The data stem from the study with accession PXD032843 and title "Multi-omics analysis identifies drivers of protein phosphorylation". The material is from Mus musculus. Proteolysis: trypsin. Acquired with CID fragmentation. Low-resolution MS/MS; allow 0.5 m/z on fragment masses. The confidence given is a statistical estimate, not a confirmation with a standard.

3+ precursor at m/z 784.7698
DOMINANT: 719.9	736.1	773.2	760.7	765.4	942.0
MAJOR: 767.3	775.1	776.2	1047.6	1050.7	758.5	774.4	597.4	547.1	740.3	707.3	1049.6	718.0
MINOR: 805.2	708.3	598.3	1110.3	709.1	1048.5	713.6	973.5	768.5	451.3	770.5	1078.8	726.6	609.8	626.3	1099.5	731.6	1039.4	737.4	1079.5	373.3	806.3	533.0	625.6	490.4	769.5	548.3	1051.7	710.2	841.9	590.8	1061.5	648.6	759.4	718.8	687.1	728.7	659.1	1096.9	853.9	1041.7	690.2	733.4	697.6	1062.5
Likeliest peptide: [TMTpro]-K[TMTpro]GQGLTGPSLPPGT[Phospho]PTR
Estimated confidence: high, 95%
Alternative assignments: -
Mods: a TMTpro tag on the N-terminus, a TMTpro tag on K1 and phosphorylation on T14
Formula: C88[13C]14H173N24[15N]4O32P
Theoretical neutral mass: 2351.2859 Da
Bonds covered: 8 of 16
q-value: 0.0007
Precursor neutral mass: 2351.288 Da
Residues whose order the peaks leave open: G2-G4, G7-S9, P11-T14, T16-R17
Peak labels: 765.4 -> b10-H2O++, 942.0 -> b14-H3PO4++, 597.4 -> b6++, 547.1 -> b5++, 718.0 -> b9++, 805.2 -> y7, 1039.4 -> b15++, 737.4 -> b1, 373.3 -> y3, 806.3 -> y7 isotope, 490.4 -> b4++, 690.2 -> y6-H2O